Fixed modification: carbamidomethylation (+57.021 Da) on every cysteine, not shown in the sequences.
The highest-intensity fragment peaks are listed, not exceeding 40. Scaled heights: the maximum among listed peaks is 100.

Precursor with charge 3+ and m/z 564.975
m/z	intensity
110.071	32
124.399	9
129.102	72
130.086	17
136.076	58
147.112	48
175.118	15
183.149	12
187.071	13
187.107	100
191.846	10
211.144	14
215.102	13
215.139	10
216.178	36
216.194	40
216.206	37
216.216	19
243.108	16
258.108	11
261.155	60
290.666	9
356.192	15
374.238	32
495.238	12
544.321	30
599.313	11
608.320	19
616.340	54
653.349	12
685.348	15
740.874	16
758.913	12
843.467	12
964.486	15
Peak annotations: imm(H) (110.071) | y1-H2O (129.102) | y1-NH3 (130.086) | y1 (147.112) | a2 (183.149) | b2 (211.144) | y2 (261.155) | INQ internal (356.192) | y3 (374.238) | PIHM(+15.99) internal (495.238) | b5-CH4SO (544.321) | y5-NH3 (599.313) | b5 (608.320) | y5 (616.340) | y11-CH4SO(2+) (653.349) | y11(2+) (685.348) | y7 (843.467) | b8 (964.486)
Suggested sequence: IPIHM(+15.99)IENINQINK
Assignment confidence: 0.99
Molecular formula: C74H125N21O22S | Theoretical neutral mass: 1691.9029 Da | From protein: RNA polymerase sigma factor SigA (sigA, B9L8S3) | Location: 442-455 | Measured neutral mass: 1691.903 Da | Order taken from the database: I1-P2, H4-M5, I6-E7, N10-Q11

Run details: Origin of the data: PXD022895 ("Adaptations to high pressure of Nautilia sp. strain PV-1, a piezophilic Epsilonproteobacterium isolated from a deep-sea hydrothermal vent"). The origin of the sample is Nautilia sp. PV-1. The digesting enzyme was trypsin. The instrument used was Q Exactive HF.